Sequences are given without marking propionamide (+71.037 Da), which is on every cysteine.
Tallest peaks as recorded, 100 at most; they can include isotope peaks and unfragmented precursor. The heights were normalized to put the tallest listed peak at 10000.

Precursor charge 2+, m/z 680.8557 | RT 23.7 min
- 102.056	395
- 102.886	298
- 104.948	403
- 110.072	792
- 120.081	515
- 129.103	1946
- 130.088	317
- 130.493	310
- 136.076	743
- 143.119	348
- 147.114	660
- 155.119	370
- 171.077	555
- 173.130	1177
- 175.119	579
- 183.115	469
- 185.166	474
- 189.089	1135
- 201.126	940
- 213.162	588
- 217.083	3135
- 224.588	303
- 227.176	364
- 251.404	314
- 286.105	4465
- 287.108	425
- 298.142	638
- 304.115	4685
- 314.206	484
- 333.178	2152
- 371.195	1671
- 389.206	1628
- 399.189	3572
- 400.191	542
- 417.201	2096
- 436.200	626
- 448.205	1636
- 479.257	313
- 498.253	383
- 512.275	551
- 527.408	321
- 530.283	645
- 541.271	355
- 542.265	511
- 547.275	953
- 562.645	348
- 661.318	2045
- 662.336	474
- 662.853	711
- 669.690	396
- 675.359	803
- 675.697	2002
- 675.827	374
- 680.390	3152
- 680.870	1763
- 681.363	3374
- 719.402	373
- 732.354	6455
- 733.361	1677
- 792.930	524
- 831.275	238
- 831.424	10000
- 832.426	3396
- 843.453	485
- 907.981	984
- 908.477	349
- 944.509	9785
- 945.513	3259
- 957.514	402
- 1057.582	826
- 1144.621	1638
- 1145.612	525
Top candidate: TDSIIVANVDGEK - confident
Modified residues: none
Molecular formula: C57H97N15O23
Theoretical neutral mass: 1359.6882 Da
Mass error: +6.4 ppm
Matched intensity: 72%
Peak labels: y8 = 831.424 | y9 = 944.509 | y7 = 732.354 | b3 = 304.115 | b3-H2O = 286.105 | b4-H2O = 399.189 | y8 isotope = 832.426 | y9 isotope = 945.513 | b2 = 217.083 | y3 = 333.178 | b4 = 417.201 | y6 = 661.318 | y1-H2O = 129.103 | y7 isotope = 733.361 | y11 = 1144.621 | y4 = 448.205 | a4 = 389.206 | int SI-CO = 173.130 | a2 = 189.089 | y5 = 547.275 | int SI = 201.126 | y1 = 147.114 | b5 = 530.283 | int IV = 213.162 | b5-H2O = 512.275 | b4-H2O isotope = 400.191 | int IV-CO = 185.166 | int SI-H2O = 183.115 | b3-H2O isotope = 287.108 | imm(E) = 102.056 | int II = 227.176 | y1-NH3 = 130.088

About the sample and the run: Species sampled: Desulfofundulus sp. TPOSR. Sample details: strain: TPOSR (DSM 110707); genome: GCF_011393055.1; material: cells; treatment: lactate (20 mM) as electron donor; time: mid-exponential phase. Digestion was done with trypsin. For these measurements the instrument was Orbitrap Exploris 480 and fragmentation was done by HCD.